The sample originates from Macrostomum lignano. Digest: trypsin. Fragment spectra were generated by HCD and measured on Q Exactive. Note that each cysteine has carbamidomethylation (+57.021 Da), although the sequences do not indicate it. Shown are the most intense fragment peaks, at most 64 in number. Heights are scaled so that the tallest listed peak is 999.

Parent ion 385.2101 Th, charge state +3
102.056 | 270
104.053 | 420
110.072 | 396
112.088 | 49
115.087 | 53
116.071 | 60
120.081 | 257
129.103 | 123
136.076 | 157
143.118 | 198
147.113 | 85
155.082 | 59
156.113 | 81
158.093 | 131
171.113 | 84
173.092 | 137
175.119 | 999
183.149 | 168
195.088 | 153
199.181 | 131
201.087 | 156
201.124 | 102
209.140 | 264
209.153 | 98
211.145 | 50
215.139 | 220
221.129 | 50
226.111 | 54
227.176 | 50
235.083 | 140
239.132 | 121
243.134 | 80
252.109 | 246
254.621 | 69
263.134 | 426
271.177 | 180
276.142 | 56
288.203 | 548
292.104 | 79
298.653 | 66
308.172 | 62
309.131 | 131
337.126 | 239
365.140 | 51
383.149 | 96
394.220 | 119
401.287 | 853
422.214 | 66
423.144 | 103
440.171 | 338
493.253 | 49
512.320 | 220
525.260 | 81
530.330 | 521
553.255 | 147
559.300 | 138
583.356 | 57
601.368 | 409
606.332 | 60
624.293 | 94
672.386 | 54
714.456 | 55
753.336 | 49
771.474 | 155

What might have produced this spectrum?
MNHGIAELIR (0.99)

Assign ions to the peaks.
175.12 → y1 +R
288.20 → y2 +I
401.29 → y3 +L
530.33 → y4 +E
601.37 → y5 +A
714.46 → y6 +I
771.47 → y7 +G
383.15 → b3 +MNH
440.17 → b4 +G
553.26 → b5 +I
624.29 → b6 +A
753.34 → b7 +E
158.09 → y1-NH3
271.18 → y2-NH3
512.32 → y4-H2O
583.36 → y5-H2O
365.14 → b3-H2O
423.14 → b4-NH3
525.26 → a5
143.12 → int GI-CO
171.11 → int GI
173.09 → int AE-CO
195.09 → int HG
199.18 → int LI-CO
201.09 → int AE
215.14 → int EL-CO
227.18 → int LI
243.13 → int EL
252.11 → int NH
308.17 → int HGI
309.13 → int NHG
422.21 → int NHGI
102.06 → imm(E)
104.05 → imm(M)
110.07 → imm(H)
112.09 → imm(R-NH3)